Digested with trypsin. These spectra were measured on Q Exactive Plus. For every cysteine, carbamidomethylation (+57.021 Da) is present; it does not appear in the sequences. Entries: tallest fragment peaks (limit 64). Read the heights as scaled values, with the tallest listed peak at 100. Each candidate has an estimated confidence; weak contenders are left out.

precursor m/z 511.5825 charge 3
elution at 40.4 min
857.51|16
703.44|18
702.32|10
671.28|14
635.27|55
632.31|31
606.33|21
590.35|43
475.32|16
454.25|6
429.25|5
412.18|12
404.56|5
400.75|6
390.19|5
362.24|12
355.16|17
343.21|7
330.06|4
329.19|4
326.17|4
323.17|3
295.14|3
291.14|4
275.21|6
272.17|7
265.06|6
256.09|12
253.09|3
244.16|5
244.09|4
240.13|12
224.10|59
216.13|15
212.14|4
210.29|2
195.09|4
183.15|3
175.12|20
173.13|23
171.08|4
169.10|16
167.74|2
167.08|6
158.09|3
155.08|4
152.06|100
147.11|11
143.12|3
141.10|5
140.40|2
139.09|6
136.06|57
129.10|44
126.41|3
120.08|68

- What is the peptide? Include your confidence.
  S(ph)PGPAADGPIDLSKK
Estimated confidence: almost certain, 99%
Competing matches: nothing close

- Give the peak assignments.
  147.11 → y1
275.21 → y2
362.24 → y3
475.32 → y4
590.35 → y5
703.44 → y6
400.75 → y7²⁺
857.51 → y8
429.25 → y8²⁺
606.33 → y12²⁺
404.56 → y12³⁺
265.06 → b2
129.10 → y1-H2O
167.08 → b2-H3PO4
224.10 → b3-H3PO4
635.27 → b8-H3PO4
240.13 → internal PAA
244.09 → internal ADG
323.17 → internal PGPA
326.17 → internal PID
355.16 → internal PAAD
412.18 → internal PAADG